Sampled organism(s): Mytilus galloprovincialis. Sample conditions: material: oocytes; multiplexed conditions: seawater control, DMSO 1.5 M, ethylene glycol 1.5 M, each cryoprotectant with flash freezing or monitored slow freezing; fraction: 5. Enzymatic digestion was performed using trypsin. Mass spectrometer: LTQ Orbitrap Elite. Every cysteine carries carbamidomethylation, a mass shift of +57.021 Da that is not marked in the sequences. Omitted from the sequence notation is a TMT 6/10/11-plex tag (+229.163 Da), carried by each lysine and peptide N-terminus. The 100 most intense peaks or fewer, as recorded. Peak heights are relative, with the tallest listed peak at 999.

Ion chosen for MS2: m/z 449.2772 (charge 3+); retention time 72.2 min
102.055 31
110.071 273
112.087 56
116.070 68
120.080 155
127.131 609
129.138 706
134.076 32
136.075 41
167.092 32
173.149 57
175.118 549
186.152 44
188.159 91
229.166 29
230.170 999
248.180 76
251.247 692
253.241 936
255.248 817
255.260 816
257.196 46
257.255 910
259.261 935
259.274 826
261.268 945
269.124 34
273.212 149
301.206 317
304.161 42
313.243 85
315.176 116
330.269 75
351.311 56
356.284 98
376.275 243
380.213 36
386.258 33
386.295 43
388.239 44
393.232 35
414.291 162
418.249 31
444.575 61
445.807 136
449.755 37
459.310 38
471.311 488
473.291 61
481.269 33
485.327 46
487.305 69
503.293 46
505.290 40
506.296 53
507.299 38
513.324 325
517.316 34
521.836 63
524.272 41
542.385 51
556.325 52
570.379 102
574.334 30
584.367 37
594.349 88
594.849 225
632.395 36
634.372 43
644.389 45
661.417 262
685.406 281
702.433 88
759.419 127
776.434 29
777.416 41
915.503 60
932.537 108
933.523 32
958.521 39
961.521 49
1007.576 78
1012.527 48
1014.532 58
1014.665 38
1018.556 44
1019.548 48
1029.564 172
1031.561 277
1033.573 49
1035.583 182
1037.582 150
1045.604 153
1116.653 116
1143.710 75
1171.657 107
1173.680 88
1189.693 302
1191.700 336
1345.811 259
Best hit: ALGVDKER (0.99)
Bond coverage: 7 of 7; Source protein: Mitochondrial proton/calcium exchanger protein (MGAL_10B055056, A0A8B6GYG8); Order not shown by the fragments: none
Assigned peaks:
immonium E: 102.06
immonium R-NH3: 112.09
tag reporter: 127.13
tag reporter: 129.14
y1: 175.12
whole tag: 230.17
a1: 273.21
b1: 301.21
y2: 304.16
y4-NH3++: 380.21
a2: 386.30
b2: 414.29
b3: 471.31
b6-NH3++: 513.32
b6++: 521.84
a4: 542.39
b4: 570.38
y3-NH3: 644.39
y3: 661.42
b5: 685.41
y4-NH3: 759.42
y6-NH3: 915.50
y6: 932.54
p: 1345.81